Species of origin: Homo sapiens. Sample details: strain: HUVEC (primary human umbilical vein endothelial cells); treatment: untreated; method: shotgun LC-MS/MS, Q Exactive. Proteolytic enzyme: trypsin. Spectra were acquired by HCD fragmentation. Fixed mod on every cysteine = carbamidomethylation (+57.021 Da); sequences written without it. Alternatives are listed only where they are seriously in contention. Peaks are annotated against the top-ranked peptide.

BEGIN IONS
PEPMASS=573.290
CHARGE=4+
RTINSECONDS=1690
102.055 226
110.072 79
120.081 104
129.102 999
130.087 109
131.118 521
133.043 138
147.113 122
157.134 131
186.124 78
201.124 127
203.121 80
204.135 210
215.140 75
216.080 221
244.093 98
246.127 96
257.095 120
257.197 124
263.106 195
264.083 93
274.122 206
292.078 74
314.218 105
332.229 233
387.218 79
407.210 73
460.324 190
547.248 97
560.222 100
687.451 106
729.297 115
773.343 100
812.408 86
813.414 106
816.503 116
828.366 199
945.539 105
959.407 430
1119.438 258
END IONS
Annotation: y1 +K (147.113), y2 +G (204.135), y3 +K (332.229), y4 +K (460.324), y6 +NI (687.451), y8 +EE (945.539), b2 +LC (274.122), y1-18 (129.102), y1-17 (130.087), y2-18 (186.124), y3-18 (314.218), a2 (246.127), int MVR (387.218), int CMVR (547.248), Imm-E (102.055), Imm-C(cam) (133.043)
Suggested sequence: LCMVRPCEADLEENIKKGK
Chance of being right: 0.90
Modified residues: only the fixed ones
Elemental formula: C95H164N28O31S3
Calculated monoisotopic mass: 2289.1279 Da
Intensity explained: 46%
Bond coverage: 7 of 18
Measured neutral mass: 2289.131 Da
Residues the ladder does not order: L1-C2, M3-L11, N14-I15